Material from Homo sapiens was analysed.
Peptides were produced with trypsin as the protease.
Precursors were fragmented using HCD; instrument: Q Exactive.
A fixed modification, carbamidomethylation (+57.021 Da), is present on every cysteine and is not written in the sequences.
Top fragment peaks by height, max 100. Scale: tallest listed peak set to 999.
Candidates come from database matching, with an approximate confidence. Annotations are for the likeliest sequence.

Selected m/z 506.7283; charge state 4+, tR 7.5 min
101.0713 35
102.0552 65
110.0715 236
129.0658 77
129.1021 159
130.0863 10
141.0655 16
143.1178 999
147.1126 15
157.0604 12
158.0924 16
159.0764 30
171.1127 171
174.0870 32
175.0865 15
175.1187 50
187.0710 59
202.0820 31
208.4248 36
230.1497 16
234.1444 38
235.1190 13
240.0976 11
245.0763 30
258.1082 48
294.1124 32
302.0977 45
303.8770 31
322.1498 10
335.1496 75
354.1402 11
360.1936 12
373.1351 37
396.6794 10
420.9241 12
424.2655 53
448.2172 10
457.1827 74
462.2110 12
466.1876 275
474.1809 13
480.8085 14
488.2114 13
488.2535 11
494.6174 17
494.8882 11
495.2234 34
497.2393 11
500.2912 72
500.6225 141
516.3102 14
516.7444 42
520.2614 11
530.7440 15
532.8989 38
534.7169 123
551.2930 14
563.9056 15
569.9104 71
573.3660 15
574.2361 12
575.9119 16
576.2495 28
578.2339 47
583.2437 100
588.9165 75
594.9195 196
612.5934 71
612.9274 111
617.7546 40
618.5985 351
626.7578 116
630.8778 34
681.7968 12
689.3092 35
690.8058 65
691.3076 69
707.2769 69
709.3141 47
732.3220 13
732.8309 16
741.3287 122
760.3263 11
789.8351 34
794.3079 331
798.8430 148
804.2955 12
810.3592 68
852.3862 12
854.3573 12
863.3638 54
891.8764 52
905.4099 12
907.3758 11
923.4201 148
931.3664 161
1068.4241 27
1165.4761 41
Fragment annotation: y1 +R (175.12); y2 +C (335.15); y4 +NE (578.23); y5 +E (707.28); y5++ (354.14); y6 +S (794.31); y7 +H (931.37); y7++ (466.19); y8 +H (1068.42); y8++ (534.72); y9 +P (1165.48); y9++ (583.24); y10++ +S (626.76); y11++ +K (690.81); y12++ +T (741.33); y13++ +D (798.84); y13+++ (532.90); y14++ +E (863.36); y14+++ (575.91); y15++ +G (891.88); y15+++ (594.92); y16+++ +A (618.60); b2 +GI (171.11); y1-NH3 (158.09); y7-H2O++ (457.18); y9-H2O++ (574.24); y10-H2O++ (617.75); y11-H2O++ (681.80); y12-H2O++ (732.32); y13-H2O++ (789.84); y14-H2O++ (854.36); a2 (143.12); int AG-CO (101.07); int AG (129.07); int GE-CO (159.08); int GE (187.07); int TK (230.15); int PH (235.12); int AGE-H2O (240.10); int ED (245.08); int AGE (258.11); int GED (302.10); int SPH (322.15); int ENE (373.14); imm. E (102.06); imm. H (110.07); y14+++ M+1 (576.25); y11++ M+1 (691.31)
Top candidate: GIAGEDTKSPHHSENECR (99%)
Modifications: only the fixed ones
Chemical formula: C80H126N28O32S
Theoretical neutral mass: 2022.8814 Da
Explained intensity: 73%
Cleavages seen: 15 of 17
Source protein: A-kinase anchor protein SPHKAP (SPHKAP, Q2M3C7)
Residues: 837-854
Observed mass: 2022.884 Da
Stretches of unproven order: G1-I2, N15-E16